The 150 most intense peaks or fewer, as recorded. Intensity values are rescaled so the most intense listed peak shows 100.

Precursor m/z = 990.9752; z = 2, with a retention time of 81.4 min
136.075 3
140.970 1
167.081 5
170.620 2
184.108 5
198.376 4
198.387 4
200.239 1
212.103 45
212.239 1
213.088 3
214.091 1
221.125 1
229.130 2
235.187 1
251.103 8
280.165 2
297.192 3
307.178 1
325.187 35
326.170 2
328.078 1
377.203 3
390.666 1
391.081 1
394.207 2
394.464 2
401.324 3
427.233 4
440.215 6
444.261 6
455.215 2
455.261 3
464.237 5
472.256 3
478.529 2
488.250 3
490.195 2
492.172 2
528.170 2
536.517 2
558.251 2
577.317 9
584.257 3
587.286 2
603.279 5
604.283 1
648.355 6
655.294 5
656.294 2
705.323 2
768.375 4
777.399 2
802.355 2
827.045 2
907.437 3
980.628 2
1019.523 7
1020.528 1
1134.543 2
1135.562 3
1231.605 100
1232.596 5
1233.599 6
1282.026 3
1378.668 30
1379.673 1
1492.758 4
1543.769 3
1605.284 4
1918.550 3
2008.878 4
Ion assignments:
ion	m/z
y3	377.203
y4	464.237
y5	577.317
y6	648.355
y7	777.399
y9	1019.523
y10	1134.543
y11	1231.605
y12	1378.668
b4	490.195
b5	603.279
a2	251.103
int. PN-CO	184.108
int. PN	212.103
int. PD	213.088
int. PNL	325.187
int. PDL	326.170
int. PDLE	455.215
int. PNLF	472.256
int. YPNL	488.250
int. PDLEE	584.257
int. PDLEEA	655.294
imm Y	136.075
int. PD iso1	214.091
b5 iso1	604.283
int. PDLEEA iso1	656.294
y9 iso1	1020.528
y12 iso1	1379.673
Leading candidate: DYPNLFPDLEEALSTEK
Match confidence: almost certain
PTMs: none
Chemical formula: C89H133N19O32
Source protein: Beta'-coat protein (A0A3Q0KCM5)
Organism: Schistosoma mansoni
Observed mass: 1979.936 Da

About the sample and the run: This sample is of Schistosoma mansoni origin. For digestion, trypsin was used.